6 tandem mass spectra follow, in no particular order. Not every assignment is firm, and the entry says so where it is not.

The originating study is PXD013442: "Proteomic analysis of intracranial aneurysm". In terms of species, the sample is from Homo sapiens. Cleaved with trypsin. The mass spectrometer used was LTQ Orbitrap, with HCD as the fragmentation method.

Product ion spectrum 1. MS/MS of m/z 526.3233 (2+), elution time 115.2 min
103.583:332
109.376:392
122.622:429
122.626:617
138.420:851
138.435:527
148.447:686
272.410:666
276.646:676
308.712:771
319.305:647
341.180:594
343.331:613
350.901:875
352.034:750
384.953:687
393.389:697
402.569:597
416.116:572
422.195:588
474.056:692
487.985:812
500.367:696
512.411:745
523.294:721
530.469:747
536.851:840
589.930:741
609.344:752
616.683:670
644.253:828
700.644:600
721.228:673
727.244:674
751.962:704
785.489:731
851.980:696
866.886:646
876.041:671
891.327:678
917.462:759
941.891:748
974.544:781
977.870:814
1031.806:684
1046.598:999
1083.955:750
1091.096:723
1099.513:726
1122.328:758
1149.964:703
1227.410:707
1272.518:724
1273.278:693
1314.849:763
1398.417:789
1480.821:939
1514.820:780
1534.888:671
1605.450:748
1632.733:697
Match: no peptide assigned
Observed mass: 1050.632 Da

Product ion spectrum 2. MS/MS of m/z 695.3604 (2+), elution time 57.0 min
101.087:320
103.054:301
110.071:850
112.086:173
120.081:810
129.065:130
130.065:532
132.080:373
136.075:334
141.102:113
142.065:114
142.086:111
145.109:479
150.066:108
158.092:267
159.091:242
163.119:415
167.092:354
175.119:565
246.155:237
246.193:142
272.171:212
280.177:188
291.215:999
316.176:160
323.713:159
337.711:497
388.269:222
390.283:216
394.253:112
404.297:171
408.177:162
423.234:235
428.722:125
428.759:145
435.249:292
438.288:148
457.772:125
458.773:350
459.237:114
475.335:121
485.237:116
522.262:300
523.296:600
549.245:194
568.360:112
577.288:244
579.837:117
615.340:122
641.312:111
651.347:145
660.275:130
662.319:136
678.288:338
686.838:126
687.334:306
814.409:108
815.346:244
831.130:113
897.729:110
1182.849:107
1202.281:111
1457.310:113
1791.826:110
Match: none found
Observed mass: 1388.706 Da

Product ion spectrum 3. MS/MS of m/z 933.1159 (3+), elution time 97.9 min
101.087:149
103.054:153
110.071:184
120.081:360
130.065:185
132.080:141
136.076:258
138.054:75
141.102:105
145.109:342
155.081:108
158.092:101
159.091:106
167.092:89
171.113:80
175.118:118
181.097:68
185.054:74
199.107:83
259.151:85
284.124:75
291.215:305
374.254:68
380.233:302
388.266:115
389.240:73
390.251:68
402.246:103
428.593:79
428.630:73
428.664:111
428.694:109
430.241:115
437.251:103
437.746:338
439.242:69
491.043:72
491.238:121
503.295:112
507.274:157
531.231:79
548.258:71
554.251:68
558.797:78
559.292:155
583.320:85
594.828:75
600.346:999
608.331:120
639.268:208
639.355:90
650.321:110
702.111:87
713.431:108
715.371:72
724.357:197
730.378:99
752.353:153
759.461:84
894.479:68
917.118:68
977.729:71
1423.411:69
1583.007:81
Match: not identified
Observed mass: 2796.326 Da

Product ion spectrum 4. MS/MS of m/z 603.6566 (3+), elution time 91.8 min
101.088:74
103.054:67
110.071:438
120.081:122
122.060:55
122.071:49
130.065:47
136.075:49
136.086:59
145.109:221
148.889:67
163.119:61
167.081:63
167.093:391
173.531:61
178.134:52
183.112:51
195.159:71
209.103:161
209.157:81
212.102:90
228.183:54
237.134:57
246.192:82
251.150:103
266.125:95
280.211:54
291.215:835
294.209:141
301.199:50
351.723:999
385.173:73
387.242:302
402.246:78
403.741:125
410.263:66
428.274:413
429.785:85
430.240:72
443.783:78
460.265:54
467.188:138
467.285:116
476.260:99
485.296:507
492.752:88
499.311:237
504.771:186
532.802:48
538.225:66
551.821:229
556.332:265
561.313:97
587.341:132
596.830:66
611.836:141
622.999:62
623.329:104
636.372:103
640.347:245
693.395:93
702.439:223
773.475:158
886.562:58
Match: no reliable match
Observed mass: 1807.948 Da

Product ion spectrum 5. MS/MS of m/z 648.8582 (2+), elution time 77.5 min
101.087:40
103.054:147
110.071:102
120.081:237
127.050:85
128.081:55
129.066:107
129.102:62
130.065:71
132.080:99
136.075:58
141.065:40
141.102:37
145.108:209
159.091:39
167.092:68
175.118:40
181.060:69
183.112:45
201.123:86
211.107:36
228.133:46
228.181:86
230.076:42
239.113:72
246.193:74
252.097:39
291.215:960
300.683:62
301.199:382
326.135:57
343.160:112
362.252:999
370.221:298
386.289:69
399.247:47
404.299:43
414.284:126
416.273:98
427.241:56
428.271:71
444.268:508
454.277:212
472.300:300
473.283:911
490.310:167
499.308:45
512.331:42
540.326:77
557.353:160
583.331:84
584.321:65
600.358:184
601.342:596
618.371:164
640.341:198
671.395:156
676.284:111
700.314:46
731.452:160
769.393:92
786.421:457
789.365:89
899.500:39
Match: no peptide assigned
Observed mass: 1295.702 Da

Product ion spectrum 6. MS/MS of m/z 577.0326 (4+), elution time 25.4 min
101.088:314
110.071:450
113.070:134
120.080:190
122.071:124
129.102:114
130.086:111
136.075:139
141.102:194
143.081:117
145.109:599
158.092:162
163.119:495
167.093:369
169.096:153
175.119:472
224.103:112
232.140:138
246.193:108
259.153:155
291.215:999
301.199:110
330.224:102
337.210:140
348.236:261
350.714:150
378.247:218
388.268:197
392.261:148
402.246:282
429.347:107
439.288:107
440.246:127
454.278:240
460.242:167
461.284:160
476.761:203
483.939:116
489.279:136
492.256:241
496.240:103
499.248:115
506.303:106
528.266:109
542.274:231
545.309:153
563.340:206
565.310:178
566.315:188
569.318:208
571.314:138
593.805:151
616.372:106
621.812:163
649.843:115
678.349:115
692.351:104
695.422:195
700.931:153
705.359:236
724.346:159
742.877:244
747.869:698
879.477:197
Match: unassigned
Observed mass: 2304.101 Da